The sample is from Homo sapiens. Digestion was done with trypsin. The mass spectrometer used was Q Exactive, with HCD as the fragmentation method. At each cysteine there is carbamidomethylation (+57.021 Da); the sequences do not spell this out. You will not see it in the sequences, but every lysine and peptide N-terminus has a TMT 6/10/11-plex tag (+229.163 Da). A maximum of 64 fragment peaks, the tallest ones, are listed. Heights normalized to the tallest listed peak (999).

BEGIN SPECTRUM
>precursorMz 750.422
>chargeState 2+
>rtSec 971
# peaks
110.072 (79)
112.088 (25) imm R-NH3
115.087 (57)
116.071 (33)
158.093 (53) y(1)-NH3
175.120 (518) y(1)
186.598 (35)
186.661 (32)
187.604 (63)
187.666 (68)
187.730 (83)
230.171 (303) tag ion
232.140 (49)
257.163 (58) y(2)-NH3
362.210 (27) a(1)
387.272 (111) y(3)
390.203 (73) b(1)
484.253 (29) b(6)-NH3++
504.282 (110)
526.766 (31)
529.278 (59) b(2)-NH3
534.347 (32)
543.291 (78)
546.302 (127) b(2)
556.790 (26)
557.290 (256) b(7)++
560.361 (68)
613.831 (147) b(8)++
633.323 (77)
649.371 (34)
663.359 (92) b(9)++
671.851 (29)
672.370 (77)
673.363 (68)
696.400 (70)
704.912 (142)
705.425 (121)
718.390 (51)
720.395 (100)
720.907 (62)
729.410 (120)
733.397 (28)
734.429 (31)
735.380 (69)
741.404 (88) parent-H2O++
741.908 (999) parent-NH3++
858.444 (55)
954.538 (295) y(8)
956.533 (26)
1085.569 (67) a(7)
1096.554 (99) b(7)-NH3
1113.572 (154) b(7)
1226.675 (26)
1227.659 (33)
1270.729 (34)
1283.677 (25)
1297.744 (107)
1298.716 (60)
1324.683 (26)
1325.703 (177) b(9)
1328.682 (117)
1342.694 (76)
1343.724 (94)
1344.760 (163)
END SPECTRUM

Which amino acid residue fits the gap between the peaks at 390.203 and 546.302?
Measured gap 156.099 versus residue mass 156.101: a match to arginine (R).

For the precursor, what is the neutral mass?
1498.829 Da = 2 × (m/z − 1.00728).

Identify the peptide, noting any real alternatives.
CRPVNQEIVR
Confidence in the match: 98%

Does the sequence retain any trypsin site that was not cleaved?
Missed sites: 0.

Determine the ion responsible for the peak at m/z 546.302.
Identity of m/z 546.302: b(2) - the first 2 residues (CR), charge 1+.